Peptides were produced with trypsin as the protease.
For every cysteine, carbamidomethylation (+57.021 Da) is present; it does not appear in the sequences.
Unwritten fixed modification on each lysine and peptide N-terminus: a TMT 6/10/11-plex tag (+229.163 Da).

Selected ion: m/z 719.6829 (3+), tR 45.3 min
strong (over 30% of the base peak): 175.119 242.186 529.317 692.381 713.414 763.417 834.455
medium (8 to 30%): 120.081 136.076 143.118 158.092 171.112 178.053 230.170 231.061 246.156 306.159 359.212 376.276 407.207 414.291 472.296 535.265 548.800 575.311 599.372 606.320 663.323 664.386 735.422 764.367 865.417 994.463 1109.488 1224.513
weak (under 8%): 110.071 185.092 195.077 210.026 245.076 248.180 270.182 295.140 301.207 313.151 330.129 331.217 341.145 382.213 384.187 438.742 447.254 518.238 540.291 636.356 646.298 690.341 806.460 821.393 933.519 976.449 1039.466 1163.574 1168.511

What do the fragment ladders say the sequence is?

The precursor at m/z 719.6829, charge 3+, has a neutral mass of 2156.027 Da.

The y ions, taken from the C-terminus, build up from water plus a proton (19.018):
y1 175.119: +156.101 = R
y2 306.159: +131.040 = M
y3 407.207: +101.048 = T
y4 535.265: +128.058 = Q
y5 663.323: +128.058 = Q
y6 764.367: +101.044 = T
y7 865.417: +101.050 = T
y8 994.463: +129.046 = E
y9 1109.488: +115.025 = D
y10 1224.513: +115.025 = D
From the last y ion to the whole peptide (MH+): 932.52 = an unresolved gap

For the b series, read from the N-terminus and start from a proton (1.007):
b1 359.212: +358.205 = E with the terminal +229.16
b2 472.296: +113.084 = L/I
b3 529.317: +57.021 = G
b4 692.381: +163.064 = Y
b5 763.417: +71.036 = A
b6 834.455: +71.038 = A
b7 933.519: +99.064 = V
b9 1163.574: +230.055 = tentatively D + D

The matched sequence, ELGYAAVDDETTQQTMR, has a theoretical mass of 2156.026 Da. The ladders do not distinguish L from I.

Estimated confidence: confident
Assignments:
* 175.119 = y1
* 306.159 = y2
* 407.207 = y3
* 535.265 = y4
* 663.323 = y5
* 764.367 = y6
* 865.417 = y7
* 994.463 = y8
* 1109.488 = y9
* 1224.513 = y10
* 359.212 = b1
* 472.296 = b2
* 529.317 = b3
* 692.381 = b4
* 763.417 = b5
* 834.455 = b6
* 933.519 = b7
* 1163.574 = b9
* 158.092 = y1-NH3
* 518.238 = y4-NH3
* 646.298 = y5-NH3
* 976.449 = y8-H2O
* 331.217 = a1
* 664.386 = a4
* 735.422 = a5
* 806.460 = a6
* 143.118 = internal LG-CO
* 171.112 = internal LG
* 231.061 = internal DD
* 245.076 = internal DE
* 330.129 = internal VDD
* 136.076 = imm Y
* 230.170 = tag ion